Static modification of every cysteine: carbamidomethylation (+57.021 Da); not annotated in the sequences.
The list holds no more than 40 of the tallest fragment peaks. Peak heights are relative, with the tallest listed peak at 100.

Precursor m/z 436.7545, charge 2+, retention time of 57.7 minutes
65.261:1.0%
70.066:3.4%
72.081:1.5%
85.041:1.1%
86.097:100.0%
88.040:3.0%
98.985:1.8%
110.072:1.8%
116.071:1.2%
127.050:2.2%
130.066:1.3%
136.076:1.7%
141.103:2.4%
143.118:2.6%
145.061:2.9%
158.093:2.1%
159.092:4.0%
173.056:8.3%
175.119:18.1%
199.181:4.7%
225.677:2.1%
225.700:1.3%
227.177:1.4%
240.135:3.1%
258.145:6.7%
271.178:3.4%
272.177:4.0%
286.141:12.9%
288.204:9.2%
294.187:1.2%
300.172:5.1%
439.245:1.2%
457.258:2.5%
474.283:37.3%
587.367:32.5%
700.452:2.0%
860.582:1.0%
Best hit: DGLLWLR [very strong, 99%]
Mods: none | Elemental formula: C41H65N11O10 | Error: +3.3 ppm | Organism: Streptomyces peucetius | Precursor neutral mass: 871.494 Da
Annotated peaks: 86.097 (imm L/I); 88.040 (a1); 145.061 (a2); 158.093 (y1-NH3); 159.092 (imm W); 173.056 (b2); 175.119 (y1); 199.181 (LL-CO internal); 227.177 (LL internal); 258.145 (a3); 271.178 (y2-NH3); 272.177 (LW-CO internal); 286.141 (b3); 288.204 (y2); 294.187 (y4^2); 300.172 (LW internal); 457.258 (y3-NH3); 474.283 (y3); 587.367 (y4); 700.452 (y5)

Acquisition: Taxonomy: Streptomyces peucetius subsp. caesius. The peptides come from proteins digested with trypsin. The instrument was Q Exactive HF, and the fragmentation method was HCD.